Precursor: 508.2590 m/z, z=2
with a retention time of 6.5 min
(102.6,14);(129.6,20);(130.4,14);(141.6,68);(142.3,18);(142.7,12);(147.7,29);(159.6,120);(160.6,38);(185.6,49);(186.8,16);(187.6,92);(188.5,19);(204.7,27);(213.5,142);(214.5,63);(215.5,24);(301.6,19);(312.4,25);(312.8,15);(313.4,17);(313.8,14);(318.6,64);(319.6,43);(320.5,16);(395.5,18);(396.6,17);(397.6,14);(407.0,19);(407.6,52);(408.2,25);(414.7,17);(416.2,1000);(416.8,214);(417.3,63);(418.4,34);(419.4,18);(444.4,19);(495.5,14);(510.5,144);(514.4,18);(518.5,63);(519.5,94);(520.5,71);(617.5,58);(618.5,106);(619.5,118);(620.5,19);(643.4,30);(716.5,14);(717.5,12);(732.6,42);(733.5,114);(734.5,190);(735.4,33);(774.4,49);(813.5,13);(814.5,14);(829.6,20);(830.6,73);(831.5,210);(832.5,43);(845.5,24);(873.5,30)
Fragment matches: {"y4": 417.3, "y5 +T": 518.5, "y6 +V": 617.5, "y7 +D": 732.6, "y8 +P": 829.6}
Plausible peptides:
  GEPDVTVNGK (0.90)
Theoretical neutral mass: 1014.4982 Da; Precursor error: +5.2 ppm; Matched intensity: 6%; Backbone bonds with an ion: 5 of 9; Neutral mass: 1014.503 Da; Order taken from the database: G1-E2, V7-K10

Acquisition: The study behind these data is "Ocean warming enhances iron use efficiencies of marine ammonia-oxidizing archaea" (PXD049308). Source organism: Nitrosopumilus maritimus SCM1. The sample: strain: SCM1; material: whole cells; medium: trace metal clean medium with 1 mM ammonia. Enzymatic digestion was performed using trypsin. The data come from Orbitrap Fusion. Fragment tolerance: 0.5 m/z.